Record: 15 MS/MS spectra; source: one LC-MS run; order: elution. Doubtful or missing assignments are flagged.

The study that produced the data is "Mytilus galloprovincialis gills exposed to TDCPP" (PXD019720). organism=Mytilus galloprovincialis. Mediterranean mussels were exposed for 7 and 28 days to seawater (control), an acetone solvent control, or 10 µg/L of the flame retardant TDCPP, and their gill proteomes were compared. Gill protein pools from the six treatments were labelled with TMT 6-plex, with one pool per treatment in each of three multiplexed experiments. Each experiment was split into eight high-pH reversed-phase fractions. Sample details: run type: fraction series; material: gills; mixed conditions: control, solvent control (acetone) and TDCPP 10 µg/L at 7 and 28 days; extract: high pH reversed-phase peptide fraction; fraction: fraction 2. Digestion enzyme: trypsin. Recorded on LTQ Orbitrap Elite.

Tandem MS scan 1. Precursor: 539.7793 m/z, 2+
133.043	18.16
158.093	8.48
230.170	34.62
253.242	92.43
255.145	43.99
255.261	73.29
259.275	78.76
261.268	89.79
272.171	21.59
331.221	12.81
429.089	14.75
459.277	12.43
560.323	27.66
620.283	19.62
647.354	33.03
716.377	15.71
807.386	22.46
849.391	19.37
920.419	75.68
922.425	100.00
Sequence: [+229.1629]-TQTSC[+57.0215]PR
Confidence in the match: 0.99
Could also be: none in contention
Theoretical neutral mass: 1077.5440 Da
Matched intensity: 31%
Stretches of unproven order: P6-R7
Peaks accounted for: 133.043 (C(cam) immonium) | 158.093 (y1-NH3) | 230.170 (whole tag) | 255.145 (y2-NH3) | 272.171 (y2) | 331.221 (b1) | 459.277 (b2) | 560.323 (b3) | 620.283 (y5) | 647.354 (b4) | 807.386 (b5)

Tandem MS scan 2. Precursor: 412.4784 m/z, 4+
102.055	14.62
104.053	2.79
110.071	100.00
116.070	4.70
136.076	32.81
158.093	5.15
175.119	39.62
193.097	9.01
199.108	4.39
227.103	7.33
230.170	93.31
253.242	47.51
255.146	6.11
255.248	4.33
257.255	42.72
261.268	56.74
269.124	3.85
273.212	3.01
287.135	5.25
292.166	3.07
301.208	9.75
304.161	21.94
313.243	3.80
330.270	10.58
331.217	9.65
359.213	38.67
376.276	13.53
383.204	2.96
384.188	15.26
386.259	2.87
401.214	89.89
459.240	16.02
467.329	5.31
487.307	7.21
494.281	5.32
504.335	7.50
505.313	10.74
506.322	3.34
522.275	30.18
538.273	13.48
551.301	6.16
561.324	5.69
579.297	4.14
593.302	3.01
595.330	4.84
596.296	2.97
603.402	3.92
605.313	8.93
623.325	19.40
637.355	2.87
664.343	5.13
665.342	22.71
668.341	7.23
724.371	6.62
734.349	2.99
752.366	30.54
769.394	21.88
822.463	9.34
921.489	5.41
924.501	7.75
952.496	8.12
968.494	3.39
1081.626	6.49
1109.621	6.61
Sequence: [+229.1629]-EYTEK[+229.1629]HPER
Confidence in the match: 0.99
Could also be: none in contention
Theoretical neutral mass: 1645.8830 Da
Matched intensity: 62%
Stretches of unproven order: none
Peaks accounted for: 102.055 (E immonium) | 110.071 (H immonium) | 136.076 (Y immonium) | 158.093 (y1-NH3) | 175.119 (y1) | 199.108 (internal PE-CO) | 227.103 (internal PE) | 230.170 (whole tag) | 287.135 (y2-NH3) | 304.161 (y2) | 331.217 (a1) | 359.213 (b1) | 383.204 (y3-H2O) | 384.188 (y3-NH3) | 401.214 (y3) | 487.307 (internal EK[+229.1629]) | 494.281 (a2) | 522.275 (b2) | 538.273 (y4) | 595.330 (a3) | 605.313 (b3-H2O) | 623.325 (b3) | 724.371 (a4) | 734.349 (b4-H2O) | 752.366 (b4) | 1081.626 (a5) | 1109.621 (b5)

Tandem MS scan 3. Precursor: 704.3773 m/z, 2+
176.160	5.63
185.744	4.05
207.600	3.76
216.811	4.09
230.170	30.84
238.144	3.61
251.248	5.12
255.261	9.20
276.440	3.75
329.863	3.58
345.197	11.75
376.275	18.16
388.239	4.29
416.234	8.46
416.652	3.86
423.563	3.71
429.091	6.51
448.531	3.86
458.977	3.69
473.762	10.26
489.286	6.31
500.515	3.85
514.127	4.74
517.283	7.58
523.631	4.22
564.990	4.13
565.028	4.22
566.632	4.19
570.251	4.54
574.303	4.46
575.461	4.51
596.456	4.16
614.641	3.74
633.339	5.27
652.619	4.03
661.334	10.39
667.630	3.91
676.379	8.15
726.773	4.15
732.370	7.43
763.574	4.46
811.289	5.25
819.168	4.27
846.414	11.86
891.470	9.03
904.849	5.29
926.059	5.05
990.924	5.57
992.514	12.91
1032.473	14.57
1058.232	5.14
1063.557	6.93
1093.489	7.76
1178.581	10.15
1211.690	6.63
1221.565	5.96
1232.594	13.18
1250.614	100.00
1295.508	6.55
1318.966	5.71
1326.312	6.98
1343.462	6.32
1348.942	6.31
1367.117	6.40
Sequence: [+229.1629]-DATGSANADK[+229.1629]
Confidence in the match: 0.99
Could also be: none in contention
Theoretical neutral mass: 1406.7407 Da
Matched intensity: 34%
Stretches of unproven order: A8-D9
Peaks accounted for: 230.170 (whole tag) | 345.197 (b1) | 376.275 (y1) | 388.239 (a2) | 416.234 (b2) | 489.286 (a3) | 517.283 (b3) | 574.303 (b4) | 633.339 (a5) | 661.334 (b5) | 676.379 (y4) | 732.370 (b6) | 846.414 (b7) | 891.470 (y7) | 992.514 (y8) | 1032.473 (b9) | 1063.557 (y9)

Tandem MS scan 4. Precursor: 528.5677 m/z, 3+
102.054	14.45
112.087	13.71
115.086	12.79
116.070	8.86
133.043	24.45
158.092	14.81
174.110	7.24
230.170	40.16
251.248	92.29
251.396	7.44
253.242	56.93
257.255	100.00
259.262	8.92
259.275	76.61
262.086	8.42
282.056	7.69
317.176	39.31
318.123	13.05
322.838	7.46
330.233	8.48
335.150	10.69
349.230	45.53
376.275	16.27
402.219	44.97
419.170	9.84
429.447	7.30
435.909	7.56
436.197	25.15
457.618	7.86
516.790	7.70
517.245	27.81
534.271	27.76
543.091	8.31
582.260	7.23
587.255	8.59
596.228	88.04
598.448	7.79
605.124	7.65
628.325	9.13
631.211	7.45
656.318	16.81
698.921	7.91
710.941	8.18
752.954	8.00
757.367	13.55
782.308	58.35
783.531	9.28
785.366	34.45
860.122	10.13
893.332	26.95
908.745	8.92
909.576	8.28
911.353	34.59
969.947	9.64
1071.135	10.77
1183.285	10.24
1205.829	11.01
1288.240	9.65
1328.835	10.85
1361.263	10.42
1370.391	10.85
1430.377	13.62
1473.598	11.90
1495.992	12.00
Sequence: [+229.1629]-GDDREWC[+57.0215]TC[+57.0215]R
Confidence in the match: 0.99
Could also be: none in contention
Theoretical neutral mass: 1582.6820 Da
Matched intensity: 39%
Stretches of unproven order: G1-D2, C9-R10
Peaks accounted for: 102.054 (E immonium) | 112.087 (R-NH3 immonium) | 133.043 (C(cam) immonium) | 158.092 (y1-NH3) | 230.170 (whole tag) | 318.123 (y2-NH3) | 335.150 (y2) | 402.219 (b2) | 419.170 (y3-NH3) | 436.197 (y3) | 517.245 (b3) | 587.255 (internal DREW) | 596.228 (y4) | 656.318 (b4-NH3) | 782.308 (y5) | 785.366 (b5-NH3) | 893.332 (y6-H2O) | 911.353 (y6)

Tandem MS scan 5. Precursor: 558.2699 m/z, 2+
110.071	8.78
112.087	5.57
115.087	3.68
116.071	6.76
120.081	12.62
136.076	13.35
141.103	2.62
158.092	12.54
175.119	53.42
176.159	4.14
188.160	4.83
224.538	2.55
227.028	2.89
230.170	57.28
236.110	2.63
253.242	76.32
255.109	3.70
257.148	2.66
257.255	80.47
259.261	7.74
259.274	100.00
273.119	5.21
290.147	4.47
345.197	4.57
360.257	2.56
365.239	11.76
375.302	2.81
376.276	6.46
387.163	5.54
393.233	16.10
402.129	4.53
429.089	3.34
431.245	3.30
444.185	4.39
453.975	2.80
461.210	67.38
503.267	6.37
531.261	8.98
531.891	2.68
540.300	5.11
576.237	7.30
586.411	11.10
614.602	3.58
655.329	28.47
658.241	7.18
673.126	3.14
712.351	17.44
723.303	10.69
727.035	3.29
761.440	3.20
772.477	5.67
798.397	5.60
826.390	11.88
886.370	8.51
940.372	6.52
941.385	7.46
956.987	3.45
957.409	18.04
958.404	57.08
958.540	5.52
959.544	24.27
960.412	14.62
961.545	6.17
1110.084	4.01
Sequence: [+229.1629]-YFDGNDR
Confidence in the match: 0.99
Could also be: none in contention
Theoretical neutral mass: 1114.5246 Da
Matched intensity: 40%
Stretches of unproven order: none
Peaks accounted for: 112.087 (R-NH3 immonium) | 120.081 (F immonium) | 136.076 (Y immonium) | 158.092 (y1-NH3) | 175.119 (y1) | 230.170 (whole tag) | 273.119 (y2-NH3) | 290.147 (y2) | 365.239 (a1) | 387.163 (y3-NH3) | 393.233 (b1) | 402.129 (internal DGND) | 444.185 (y4-NH3) | 461.210 (y4) | 540.300 (b2) | 576.237 (y5) | 655.329 (b3) | 712.351 (b4) | 723.303 (y6) | 798.397 (a5) | 826.390 (b5)

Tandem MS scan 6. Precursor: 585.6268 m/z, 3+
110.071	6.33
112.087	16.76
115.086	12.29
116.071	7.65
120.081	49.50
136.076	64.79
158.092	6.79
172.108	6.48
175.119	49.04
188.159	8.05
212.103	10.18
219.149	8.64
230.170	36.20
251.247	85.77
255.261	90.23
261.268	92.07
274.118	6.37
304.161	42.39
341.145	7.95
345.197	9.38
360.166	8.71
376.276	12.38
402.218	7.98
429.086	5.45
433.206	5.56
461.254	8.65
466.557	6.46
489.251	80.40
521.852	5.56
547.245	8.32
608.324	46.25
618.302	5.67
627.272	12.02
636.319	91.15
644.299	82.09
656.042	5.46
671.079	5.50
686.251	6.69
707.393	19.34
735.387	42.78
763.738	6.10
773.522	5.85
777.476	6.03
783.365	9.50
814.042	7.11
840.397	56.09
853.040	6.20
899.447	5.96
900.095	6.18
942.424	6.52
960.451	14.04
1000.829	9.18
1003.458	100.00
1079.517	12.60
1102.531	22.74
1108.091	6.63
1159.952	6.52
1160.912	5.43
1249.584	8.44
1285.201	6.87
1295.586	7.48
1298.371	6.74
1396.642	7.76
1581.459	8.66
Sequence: [+229.1629]-DGSFVYGRPNEER
Confidence in the match: 0.99
Could also be: none in contention
Theoretical neutral mass: 1753.8587 Da
Matched intensity: 62%
Stretches of unproven order: Y6-R8
Peaks accounted for: 112.087 (R-NH3 immonium) | 120.081 (F immonium) | 136.076 (Y immonium) | 158.092 (y1-NH3) | 175.119 (y1) | 212.103 (internal PN) | 230.170 (whole tag) | 304.161 (y2) | 341.145 (internal PNE) | 345.197 (b1) | 402.218 (b2) | 433.206 (y3) | 461.254 (a3) | 489.251 (b3) | 547.245 (y4) | 608.324 (a4) | 618.302 (b4-H2O) | 627.272 (y5-NH3) | 636.319 (b4) | 644.299 (y5) | 707.393 (a5) | 735.387 (b5) | 840.397 (y7-NH3) | 1003.458 (y8-NH3) | 1102.531 (y9-NH3)

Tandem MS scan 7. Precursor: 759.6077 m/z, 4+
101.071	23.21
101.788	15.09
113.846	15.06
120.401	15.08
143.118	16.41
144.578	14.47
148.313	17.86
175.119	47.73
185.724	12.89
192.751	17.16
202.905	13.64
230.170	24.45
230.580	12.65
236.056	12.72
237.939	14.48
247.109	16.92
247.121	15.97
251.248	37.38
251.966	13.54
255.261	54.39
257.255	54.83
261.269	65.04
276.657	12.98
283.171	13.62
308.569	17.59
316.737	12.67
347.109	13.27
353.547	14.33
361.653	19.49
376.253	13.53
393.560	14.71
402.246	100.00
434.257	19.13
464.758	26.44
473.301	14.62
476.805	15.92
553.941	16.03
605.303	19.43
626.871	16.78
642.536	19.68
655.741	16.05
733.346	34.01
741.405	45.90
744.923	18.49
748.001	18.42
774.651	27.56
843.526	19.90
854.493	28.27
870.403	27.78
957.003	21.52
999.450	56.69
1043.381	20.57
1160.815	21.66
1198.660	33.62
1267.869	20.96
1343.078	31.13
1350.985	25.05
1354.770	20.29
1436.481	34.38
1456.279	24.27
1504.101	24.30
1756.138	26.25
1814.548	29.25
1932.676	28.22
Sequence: [+229.1629]-SRLDGLQAQYDDEC[+57.0215]REHESDVQR
Confidence in the match: 0.90
Could also be: none in contention
Theoretical neutral mass: 3034.4002 Da
Matched intensity: 28%
Stretches of unproven order: S1-R2, L3-Q9, Y10-R15, E18-D20, V21-Q22
Peaks accounted for: 101.071 (Q immonium) | 175.119 (y1) | 230.170 (whole tag) | 402.246 (y3) | 473.301 (b2) | 733.346 (y6) | 741.405 (b5-NH3) | 854.493 (b6-NH3) | 870.403 (y7) | 999.450 (y8) | 1198.660 (b9)

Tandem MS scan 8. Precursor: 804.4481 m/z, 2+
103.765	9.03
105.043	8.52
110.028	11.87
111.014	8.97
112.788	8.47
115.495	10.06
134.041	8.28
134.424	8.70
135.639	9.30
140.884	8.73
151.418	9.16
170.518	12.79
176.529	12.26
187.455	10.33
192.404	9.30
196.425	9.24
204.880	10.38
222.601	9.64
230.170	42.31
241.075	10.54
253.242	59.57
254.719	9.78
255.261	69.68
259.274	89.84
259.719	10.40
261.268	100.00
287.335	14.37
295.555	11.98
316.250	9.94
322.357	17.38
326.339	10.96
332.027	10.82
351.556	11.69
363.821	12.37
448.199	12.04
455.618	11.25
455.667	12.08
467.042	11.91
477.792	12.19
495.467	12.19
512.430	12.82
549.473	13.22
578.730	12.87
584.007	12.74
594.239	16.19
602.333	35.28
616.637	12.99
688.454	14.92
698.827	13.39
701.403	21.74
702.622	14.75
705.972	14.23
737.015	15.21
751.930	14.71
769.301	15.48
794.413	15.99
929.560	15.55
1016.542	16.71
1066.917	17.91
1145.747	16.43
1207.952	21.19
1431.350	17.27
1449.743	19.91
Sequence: [+229.1629]-ATEAVLSDDTK[+229.1629]
Confidence in the match: 0.90
Could also be: none in contention
Theoretical neutral mass: 1606.8820 Da
Matched intensity: 12%
Stretches of unproven order: A1-A4, S7-D8, D9-K11
Peaks accounted for: 230.170 (whole tag) | 602.333 (b4) | 701.403 (b5) | 794.413 (y5) | 1016.542 (b8)

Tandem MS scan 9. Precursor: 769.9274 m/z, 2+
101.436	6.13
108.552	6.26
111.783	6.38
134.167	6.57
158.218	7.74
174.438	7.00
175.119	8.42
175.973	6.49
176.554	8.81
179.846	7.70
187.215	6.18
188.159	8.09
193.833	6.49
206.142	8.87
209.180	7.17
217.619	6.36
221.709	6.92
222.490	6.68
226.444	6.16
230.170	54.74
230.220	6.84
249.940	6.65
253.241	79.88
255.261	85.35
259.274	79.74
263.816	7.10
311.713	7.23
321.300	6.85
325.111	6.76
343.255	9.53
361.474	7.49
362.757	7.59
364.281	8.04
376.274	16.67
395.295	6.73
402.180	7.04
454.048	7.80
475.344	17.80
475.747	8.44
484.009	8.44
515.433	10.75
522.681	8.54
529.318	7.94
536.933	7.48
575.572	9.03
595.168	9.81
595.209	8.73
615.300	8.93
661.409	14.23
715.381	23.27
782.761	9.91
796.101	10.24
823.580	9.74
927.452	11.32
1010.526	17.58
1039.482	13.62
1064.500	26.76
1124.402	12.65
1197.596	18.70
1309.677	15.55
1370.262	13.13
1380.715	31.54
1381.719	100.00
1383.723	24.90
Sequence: [+229.1629]-LGEGEYGEVK[+229.1629]
Confidence in the match: 0.90
Could also be: none in contention
Theoretical neutral mass: 1537.8394 Da
Matched intensity: 19%
Stretches of unproven order: G2-E3, G4-E5, G7-E8
Peaks accounted for: 230.170 (whole tag) | 343.255 (b1) | 376.274 (y1) | 475.344 (y2) | 529.318 (b3) | 661.409 (y4) | 715.381 (b5) | 1010.526 (y7) | 1064.500 (b8)

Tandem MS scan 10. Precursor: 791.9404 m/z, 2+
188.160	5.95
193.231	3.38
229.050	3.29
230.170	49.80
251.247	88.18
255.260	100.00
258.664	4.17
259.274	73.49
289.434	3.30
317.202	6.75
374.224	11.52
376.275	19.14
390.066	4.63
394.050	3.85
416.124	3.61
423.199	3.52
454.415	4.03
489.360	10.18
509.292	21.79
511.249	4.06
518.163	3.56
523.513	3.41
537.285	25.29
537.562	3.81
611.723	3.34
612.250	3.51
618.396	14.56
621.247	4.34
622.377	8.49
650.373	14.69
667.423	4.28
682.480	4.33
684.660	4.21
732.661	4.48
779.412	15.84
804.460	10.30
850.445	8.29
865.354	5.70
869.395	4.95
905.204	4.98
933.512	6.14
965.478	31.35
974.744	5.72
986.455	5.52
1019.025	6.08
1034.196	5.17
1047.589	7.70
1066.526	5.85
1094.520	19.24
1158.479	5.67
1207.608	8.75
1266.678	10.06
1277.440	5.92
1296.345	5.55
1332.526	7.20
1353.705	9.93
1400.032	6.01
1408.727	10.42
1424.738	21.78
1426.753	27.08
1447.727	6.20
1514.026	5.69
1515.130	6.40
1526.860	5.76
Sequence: [+229.1629]-SGYIEADELK[+229.1629]
Confidence in the match: 0.99
Could also be: none in contention
Theoretical neutral mass: 1581.8656 Da
Matched intensity: 37%
Stretches of unproven order: none
Peaks accounted for: 230.170 (whole tag) | 317.202 (b1) | 374.224 (b2) | 376.275 (y1) | 489.360 (y2) | 509.292 (a3) | 537.285 (b3) | 618.396 (y3) | 622.377 (a4) | 650.373 (b4) | 779.412 (b5) | 804.460 (y5) | 850.445 (b6) | 933.512 (y6) | 965.478 (b7) | 1066.526 (a8) | 1094.520 (b8) | 1207.608 (b9) | 1266.678 (y9)

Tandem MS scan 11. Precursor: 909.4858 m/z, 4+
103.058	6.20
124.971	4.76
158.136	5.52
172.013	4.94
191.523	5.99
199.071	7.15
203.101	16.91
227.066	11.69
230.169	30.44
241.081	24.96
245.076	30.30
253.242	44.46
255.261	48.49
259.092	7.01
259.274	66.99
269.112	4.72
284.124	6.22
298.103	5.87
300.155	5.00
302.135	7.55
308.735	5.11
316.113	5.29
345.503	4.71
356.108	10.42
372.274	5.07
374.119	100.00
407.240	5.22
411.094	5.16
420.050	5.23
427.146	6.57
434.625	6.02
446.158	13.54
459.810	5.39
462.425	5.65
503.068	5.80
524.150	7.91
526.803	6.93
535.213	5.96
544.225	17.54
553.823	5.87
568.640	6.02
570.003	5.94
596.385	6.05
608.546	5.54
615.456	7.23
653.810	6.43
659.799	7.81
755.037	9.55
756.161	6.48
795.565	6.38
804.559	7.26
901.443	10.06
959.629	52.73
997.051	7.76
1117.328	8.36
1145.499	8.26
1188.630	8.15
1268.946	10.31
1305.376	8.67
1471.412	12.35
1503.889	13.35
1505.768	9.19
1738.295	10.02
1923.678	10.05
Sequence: [+42.0106]-SEDAVAETMVDEPK[+229.1629]SDEDVK[+229.1629]PEK[+229.1629]K[+229.1629]
Confidence in the match: 0.60
Could also be: anything else (prob. 0.40)
Peaks accounted for: 230.169 (whole tag) | 241.081 (b2-H2O) | 259.092 (b2) | 284.124 (internal AET-H2O) | 298.103 (internal EDA-H2O) | 300.155 (internal VAE) | 302.135 (internal AET) | 316.113 (internal EDA) | 356.108 (b3-H2O) | 374.119 (b3) | 427.146 (b4-H2O) | 544.225 (b5) | 901.443 (internal PK[+229.1629]SDED) | 959.629 (y4)

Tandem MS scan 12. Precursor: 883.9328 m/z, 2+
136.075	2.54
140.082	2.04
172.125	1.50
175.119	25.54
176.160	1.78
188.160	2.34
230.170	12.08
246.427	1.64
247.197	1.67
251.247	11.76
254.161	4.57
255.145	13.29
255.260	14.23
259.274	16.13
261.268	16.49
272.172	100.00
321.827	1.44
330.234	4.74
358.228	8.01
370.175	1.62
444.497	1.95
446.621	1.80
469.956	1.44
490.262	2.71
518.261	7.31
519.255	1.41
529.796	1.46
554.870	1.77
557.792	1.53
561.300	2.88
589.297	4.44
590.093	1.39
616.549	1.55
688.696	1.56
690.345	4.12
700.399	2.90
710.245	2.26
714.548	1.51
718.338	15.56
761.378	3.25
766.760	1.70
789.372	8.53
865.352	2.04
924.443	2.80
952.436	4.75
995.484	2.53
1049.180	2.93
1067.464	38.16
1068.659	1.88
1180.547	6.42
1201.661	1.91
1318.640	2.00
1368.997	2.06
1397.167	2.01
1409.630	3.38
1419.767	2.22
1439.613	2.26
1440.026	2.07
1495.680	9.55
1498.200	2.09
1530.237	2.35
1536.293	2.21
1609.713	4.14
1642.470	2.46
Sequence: [+229.1629]-QC[+57.0215]AEAYDILSDPR
Confidence in the match: 0.99
Could also be: none in contention
Theoretical neutral mass: 1765.8508 Da
Matched intensity: 69%
Stretches of unproven order: L9-D11
Peaks accounted for: 136.075 (Y immonium) | 175.119 (y1) | 230.170 (whole tag) | 254.161 (y2-H2O) | 255.145 (y2-NH3) | 272.172 (y2) | 330.234 (a1) | 358.228 (b1) | 370.175 (y3-NH3) | 490.262 (a2) | 518.261 (b2) | 561.300 (a3) | 589.297 (b3) | 690.345 (a4) | 700.399 (y6) | 718.338 (b4) | 761.378 (a5) | 789.372 (b5) | 924.443 (a6) | 952.436 (b6) | 1067.464 (b7) | 1180.547 (b8) | 1409.630 (y12) | 1495.680 (b11)

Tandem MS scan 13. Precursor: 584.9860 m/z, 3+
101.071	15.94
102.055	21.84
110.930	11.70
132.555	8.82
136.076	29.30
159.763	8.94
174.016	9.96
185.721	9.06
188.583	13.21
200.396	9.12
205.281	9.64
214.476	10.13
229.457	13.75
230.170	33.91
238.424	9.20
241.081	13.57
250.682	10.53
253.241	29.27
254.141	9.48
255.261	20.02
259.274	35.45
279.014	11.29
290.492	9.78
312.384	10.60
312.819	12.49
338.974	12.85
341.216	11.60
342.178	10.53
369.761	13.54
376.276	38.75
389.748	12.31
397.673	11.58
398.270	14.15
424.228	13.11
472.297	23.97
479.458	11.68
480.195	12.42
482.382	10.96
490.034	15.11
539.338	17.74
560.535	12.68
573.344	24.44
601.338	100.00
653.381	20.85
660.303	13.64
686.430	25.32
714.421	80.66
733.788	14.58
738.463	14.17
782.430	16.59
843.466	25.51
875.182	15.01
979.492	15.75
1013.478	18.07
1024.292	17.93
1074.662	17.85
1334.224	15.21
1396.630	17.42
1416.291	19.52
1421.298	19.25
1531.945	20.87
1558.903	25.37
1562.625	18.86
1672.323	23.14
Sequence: [+229.1629]-IEELEQENYK[+229.1629]
Confidence in the match: 0.99
Could also be: none in contention
Theoretical neutral mass: 1751.9347 Da
Matched intensity: 40%
Stretches of unproven order: I1-E2
Peaks accounted for: 101.071 (Q immonium) | 102.055 (E immonium) | 136.076 (Y immonium) | 230.170 (whole tag) | 376.276 (y1) | 472.297 (b2) | 539.338 (y2) | 573.344 (a3) | 601.338 (b3) | 653.381 (y3) | 686.430 (a4) | 714.421 (b4) | 782.430 (y4) | 843.466 (b5)

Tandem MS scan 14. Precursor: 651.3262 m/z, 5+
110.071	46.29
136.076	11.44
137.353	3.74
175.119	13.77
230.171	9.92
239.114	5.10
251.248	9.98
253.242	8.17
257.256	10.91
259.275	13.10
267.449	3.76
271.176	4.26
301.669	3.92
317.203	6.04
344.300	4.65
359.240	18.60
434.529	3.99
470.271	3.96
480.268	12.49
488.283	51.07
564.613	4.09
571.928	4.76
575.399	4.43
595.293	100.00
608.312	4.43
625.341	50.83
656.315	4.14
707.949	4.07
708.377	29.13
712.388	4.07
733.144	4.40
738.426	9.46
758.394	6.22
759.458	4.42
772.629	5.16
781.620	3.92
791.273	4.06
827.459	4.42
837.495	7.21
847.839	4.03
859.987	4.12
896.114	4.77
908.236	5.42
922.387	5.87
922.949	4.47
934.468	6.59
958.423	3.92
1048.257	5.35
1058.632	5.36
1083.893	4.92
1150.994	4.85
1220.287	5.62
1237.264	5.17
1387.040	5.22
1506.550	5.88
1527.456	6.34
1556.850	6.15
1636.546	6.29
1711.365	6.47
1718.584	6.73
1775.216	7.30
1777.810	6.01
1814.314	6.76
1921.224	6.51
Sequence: [+229.1629]-SYDLPETESSRQYREETDVIHEALR
Confidence in the match: 0.90
Could also be: none in contention
Theoretical neutral mass: 3251.5898 Da
Matched intensity: 60%
Stretches of unproven order: P5-E6, T7-D18, A23-L24
Peaks accounted for: 110.071 (H immonium) | 136.076 (Y immonium) | 175.119 (y1) | 230.171 (whole tag) | 271.176 (y2-NH3) | 317.203 (b1) | 359.240 (y3) | 470.271 (y4-H2O) | 480.268 (b2) | 488.283 (y4) | 595.293 (b3) | 608.312 (y5-NH3) | 625.341 (y5) | 708.377 (b4) | 738.426 (y6) | 837.495 (y7) | 934.468 (b6)

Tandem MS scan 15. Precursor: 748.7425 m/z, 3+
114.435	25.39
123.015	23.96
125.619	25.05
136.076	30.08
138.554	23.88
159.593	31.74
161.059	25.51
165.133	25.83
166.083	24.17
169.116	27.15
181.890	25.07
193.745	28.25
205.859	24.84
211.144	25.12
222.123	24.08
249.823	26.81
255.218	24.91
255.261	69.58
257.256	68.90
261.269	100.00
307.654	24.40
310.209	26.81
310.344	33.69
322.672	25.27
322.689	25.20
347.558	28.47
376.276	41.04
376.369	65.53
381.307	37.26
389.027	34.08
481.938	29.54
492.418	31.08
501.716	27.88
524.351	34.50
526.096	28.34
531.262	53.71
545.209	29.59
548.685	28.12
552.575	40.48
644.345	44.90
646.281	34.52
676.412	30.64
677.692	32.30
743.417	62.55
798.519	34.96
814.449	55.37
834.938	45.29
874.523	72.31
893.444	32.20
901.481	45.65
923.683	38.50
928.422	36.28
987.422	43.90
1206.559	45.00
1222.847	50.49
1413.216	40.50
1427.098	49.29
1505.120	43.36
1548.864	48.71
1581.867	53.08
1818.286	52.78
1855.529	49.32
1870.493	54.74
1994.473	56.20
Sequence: [+229.1629]-EGDIVASPESGVGLEQAK[+229.1629]
Confidence in the match: 0.90
Could also be: none in contention
Theoretical neutral mass: 2243.2051 Da
Matched intensity: 15%
Stretches of unproven order: E1-D3, P8-V12, G13-A17
Peaks accounted for: 376.276 (y1) | 531.262 (b3) | 644.345 (b4) | 743.417 (b5) | 814.449 (b6) | 874.523 (y6) | 901.481 (b7)